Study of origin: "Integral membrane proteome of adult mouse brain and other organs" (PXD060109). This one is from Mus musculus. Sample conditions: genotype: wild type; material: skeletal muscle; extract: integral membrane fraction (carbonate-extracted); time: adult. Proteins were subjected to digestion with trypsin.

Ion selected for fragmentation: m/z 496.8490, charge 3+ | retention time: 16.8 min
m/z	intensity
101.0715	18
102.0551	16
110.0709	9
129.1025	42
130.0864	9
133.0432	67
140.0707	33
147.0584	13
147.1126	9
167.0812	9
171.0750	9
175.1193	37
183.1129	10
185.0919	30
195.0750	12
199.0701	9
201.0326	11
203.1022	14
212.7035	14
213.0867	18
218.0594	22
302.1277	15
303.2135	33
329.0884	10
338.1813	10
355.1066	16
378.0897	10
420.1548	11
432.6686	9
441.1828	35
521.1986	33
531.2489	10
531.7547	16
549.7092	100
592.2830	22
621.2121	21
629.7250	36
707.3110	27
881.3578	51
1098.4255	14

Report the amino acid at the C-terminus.
Arginine, R.

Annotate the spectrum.
102.0551 (a(1)), 133.0432 (immonium C(cam)), 175.1193 (y(1)), 203.1022 (a(2)), 213.0867 (b(2)-H2O), 218.0594 (int. C[Carbamidomethyl]G), 303.2135 (y(2)), 378.0897 (int. C[Carbamidomethyl]GC[Carbamidomethyl]), 420.1548 (y(9)^3), 432.6686 (y(6)-NH3^2), 441.1828 (y(6)^2), 521.1986 (y(7)^2), 549.7092 (y(8)^2), 592.2830 (y(4)), 621.2121 (y(9)-NH3^2), 629.7250 (y(9)^2), 707.3110 (y(5)), 881.3578 (y(6))

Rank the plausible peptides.
ETC[Carbamidomethyl]GC[Carbamidomethyl]C[Propionamide]DC[Carbamidomethyl]EKR, probability 0.90